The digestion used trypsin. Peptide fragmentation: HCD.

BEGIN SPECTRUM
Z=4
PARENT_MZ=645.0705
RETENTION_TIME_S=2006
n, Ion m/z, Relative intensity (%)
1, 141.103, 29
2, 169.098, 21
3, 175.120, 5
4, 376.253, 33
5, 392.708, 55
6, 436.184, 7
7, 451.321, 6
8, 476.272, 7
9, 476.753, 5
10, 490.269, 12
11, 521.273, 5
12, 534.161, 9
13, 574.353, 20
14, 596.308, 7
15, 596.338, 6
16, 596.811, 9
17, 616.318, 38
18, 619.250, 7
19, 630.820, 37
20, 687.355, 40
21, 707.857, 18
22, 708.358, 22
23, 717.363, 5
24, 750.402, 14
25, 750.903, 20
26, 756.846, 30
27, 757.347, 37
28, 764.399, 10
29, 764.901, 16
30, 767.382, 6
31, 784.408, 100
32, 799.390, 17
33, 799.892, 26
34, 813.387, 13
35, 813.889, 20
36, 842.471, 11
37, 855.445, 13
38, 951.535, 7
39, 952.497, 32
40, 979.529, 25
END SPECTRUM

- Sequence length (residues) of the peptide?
  Residue count: 23.

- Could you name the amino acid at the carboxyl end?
  Arginine, written R.

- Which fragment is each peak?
  175.120 = y1 +R | 616.318 = y5 | 687.355 = y6 +A | 784.408 = y7 +P | 392.708 = y7++ | 855.445 = y8 +A | 952.497 = y9 +P | 476.753 = y9++ | 376.253 = b1 +[+304.2071]-A | 574.353 = b3 +PT | 842.471 = b7 | 979.529 = b8 +H | 490.269 = b8++ | 596.308 = b10++ +PD | 756.846 = b13++ +S[+79.9663]PG | 813.387 = b14++ +L | 767.382 = y7-NH3 | 630.820 = b11-H3PO4++ | 707.857 = b13-H3PO4++ | 764.399 = b14-H3PO4++ | 951.535 = a8 | 141.103 = internal PA-CO | 169.098 = internal PA | 534.161 = internal PDS[+79.9663]PG | 596.811 = b10++ isotope | 708.358 = b13-H3PO4++ isotope | 757.347 = b13++ isotope | 764.901 = b14-H3PO4++ isotope | 813.889 = b14++ isotope

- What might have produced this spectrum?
  [+304.2071]-APTPGGGHPDS[+79.9663]PGLPAPAGQQQR (0.99)

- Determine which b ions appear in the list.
  b1, b3, b7, b8, b10, b13 and b14.

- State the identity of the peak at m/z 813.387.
  The annotation at m/z 813.387 is b14++, which stands for the first 14 residues (APTPGGGHPDSPGL), charge 2+.